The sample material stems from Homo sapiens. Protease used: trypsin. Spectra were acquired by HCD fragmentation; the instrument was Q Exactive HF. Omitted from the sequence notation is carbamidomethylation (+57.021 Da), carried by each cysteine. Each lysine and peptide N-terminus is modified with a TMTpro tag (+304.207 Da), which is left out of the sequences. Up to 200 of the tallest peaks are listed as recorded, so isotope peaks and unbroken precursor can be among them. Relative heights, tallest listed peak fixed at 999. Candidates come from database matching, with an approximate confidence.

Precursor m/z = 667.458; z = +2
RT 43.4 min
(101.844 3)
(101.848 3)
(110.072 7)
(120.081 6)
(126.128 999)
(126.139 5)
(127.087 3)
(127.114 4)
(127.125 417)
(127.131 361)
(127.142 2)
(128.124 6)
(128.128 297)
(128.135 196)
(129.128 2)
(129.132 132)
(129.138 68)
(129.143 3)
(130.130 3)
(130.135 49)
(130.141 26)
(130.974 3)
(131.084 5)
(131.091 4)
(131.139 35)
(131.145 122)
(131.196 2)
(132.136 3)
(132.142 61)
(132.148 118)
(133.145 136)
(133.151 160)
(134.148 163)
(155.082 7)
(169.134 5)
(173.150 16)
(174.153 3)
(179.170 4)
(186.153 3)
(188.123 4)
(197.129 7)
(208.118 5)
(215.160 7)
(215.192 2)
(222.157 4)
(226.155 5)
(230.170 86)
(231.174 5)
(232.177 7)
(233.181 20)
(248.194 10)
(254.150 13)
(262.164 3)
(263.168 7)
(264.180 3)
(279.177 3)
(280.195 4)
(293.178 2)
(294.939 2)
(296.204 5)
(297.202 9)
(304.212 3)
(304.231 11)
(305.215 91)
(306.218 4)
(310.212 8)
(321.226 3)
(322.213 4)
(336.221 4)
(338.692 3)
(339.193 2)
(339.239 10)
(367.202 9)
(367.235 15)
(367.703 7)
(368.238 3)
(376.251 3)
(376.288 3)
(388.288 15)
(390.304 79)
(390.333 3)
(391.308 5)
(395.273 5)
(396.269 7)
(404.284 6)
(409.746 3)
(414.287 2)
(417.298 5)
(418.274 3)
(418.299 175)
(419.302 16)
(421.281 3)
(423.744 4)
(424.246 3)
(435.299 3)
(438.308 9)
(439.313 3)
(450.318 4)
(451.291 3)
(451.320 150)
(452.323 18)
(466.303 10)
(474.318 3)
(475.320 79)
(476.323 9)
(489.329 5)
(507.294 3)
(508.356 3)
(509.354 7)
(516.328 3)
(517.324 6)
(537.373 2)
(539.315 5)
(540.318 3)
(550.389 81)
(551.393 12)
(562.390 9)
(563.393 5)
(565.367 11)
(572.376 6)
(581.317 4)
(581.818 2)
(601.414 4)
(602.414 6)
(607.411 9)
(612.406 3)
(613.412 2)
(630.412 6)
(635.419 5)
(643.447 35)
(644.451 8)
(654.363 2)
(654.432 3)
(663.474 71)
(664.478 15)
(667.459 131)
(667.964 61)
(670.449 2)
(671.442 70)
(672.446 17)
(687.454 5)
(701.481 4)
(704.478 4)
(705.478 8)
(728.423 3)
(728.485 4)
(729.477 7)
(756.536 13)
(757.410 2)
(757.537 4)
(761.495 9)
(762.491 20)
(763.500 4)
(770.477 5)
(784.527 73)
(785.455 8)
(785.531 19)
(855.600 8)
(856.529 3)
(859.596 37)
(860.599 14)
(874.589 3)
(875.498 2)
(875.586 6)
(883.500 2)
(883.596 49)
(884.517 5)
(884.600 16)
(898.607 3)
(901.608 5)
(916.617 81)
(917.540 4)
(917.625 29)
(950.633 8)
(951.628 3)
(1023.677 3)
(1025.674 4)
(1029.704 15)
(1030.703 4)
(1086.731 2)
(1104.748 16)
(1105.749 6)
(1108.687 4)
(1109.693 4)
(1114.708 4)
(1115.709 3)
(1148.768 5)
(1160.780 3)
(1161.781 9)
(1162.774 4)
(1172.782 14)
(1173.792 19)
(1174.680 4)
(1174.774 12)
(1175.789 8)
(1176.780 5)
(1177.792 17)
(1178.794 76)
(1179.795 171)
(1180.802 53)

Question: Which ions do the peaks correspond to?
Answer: y1 +K = 451.320 | y2 +V = 550.389 | y3 +L = 663.474 | y5 +PV = 859.596 | y6 +G = 916.617 | b1 +L = 418.299 | b2 +G = 475.320 | b3 +P = 572.376 | b4 +V = 671.442 | b5 +L = 784.527 | b6 +V = 883.596 | a1 = 390.304 | a4 = 643.447 | a5 = 756.536 | a6 = 855.600 | prec^2+ = 667.459 | int GP-CO = 127.087 | int GP = 155.082 | int PV-CO = 169.134 | int PV = 197.129 | int GPV = 254.150 | int PVL = 310.212 | int GPVL = 367.235 | intact tag = 305.215 | tag reporter = 126.128 | tag reporter = 127.125 | tag reporter = 127.131 | tag reporter = 128.124 | tag reporter = 128.128 | tag reporter = 128.135 | tag reporter = 129.128 | tag reporter = 129.132 | tag reporter = 129.138 | tag reporter = 129.143 | tag reporter = 130.130 | tag reporter = 130.135 | tag reporter = 130.141 | tag reporter = 131.139 | tag reporter = 131.145 | tag reporter = 132.136 | tag reporter = 132.142 | tag reporter = 132.148 | tag reporter = 133.145 | tag reporter = 133.151 | tag reporter = 134.148 | intact tag M+1 = 306.218 | int GPVL M+1 = 368.238 | a1 M+1 = 391.308 | b1 M+1 = 419.302 | y1 M+1 = 452.323 | b2 M+1 = 476.323 | y2 M+1 = 551.393 | a4 M+1 = 644.451 | y3 M+1 = 664.478 | prec^2+ M+1 = 667.964 | b4 M+1 = 672.446 | a5 M+1 = 757.537 | b5 M+1 = 785.531 | y5 M+1 = 860.599 | b6 M+1 = 884.600 | y6 M+1 = 917.625

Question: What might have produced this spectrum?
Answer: LGPVLVK (high)

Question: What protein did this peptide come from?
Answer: Prefoldin subunit 6 (PFDN6, O15212), residues 60 to 66.

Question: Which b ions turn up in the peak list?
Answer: b1, b2, b3, b4, b5 and b6.